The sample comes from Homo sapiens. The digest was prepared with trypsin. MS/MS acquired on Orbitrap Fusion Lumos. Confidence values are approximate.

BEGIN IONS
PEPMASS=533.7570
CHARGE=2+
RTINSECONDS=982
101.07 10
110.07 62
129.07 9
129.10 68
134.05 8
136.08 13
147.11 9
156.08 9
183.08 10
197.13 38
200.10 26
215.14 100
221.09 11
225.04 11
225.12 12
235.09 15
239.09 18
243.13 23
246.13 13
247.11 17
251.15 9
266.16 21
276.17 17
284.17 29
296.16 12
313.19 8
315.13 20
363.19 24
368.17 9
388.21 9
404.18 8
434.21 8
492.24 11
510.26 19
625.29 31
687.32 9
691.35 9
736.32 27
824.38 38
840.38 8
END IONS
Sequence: EIAQDFKTD
Match confidence: 99%
Other candidates: none
Monoisotopic mass: 1065.4979 Da
Share of listed intensity explained: 52%
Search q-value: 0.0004
Observed mass: 1065.499 Da
Cleavage: one end was not made by the enzyme
Fragment annotation: y1 134.05, y2 235.09, y3 363.19, y4 510.26, y5 625.29, y7 824.38, b2 243.13, y4-H2O 492.24, y6-NH3 736.32, y6-H2O++ 368.17, y7-NH3++ 404.18, b2-H2O 225.12, b3-H2O 296.16, a2 215.14, internal-AQ 200.10, internal-FK 276.17, internal-IAQ 313.19, internal-AQD 315.13, immonium Q 101.07